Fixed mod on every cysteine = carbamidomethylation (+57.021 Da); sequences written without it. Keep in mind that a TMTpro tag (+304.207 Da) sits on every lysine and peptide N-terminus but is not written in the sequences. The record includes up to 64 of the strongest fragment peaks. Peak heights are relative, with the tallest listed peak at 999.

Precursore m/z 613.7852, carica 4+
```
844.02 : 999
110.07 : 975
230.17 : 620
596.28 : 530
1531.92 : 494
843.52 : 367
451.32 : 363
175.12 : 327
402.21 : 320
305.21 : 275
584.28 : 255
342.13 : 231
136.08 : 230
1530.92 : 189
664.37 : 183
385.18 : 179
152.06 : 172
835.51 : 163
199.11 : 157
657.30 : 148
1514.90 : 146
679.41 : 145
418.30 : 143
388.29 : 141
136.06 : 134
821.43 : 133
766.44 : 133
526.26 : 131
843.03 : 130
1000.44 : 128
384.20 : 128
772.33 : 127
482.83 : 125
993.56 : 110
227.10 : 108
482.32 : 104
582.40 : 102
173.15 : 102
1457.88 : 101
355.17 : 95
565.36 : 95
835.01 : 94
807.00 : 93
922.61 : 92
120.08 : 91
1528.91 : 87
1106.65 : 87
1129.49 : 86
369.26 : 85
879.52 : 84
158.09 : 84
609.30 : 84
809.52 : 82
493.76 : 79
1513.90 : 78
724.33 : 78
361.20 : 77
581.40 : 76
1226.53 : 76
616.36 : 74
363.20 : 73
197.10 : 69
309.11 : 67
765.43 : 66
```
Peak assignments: {"175.12": "y1+ +R", "363.20": "y3+ +ST", "526.26": "y4+ +Y", "657.30": "y5+ +M", "772.33": "y6+ +D", "1000.44": "y8+ +DI", "1129.49": "y9+ +E", "1226.53": "y10+ +P", "418.30": "b1+ +L", "158.09": "y1-NH3+", "616.36": "b3-CH4SO+", "342.13": "int(PED)", "110.07": "imm H", "136.08": "imm Y", "305.21": "whole tag"}
Peptide candidates: {"LM[Oxidation]DHGQSHPEDIDMYSTR": "tentative, 55%", "LMDHGQSH[Oxidation]PEDIDMYSTR": "tentative, 40%"}
From protein: MICOS complex subunit MIC27 (APOOL, Q6UXV4)

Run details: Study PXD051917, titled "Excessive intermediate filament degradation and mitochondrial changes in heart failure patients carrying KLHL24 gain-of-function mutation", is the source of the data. organism=Homo sapiens. The peptides result from digestion with trypsin. Acquisition details: instrument Orbitrap Exploris 480, fragmentation HCD.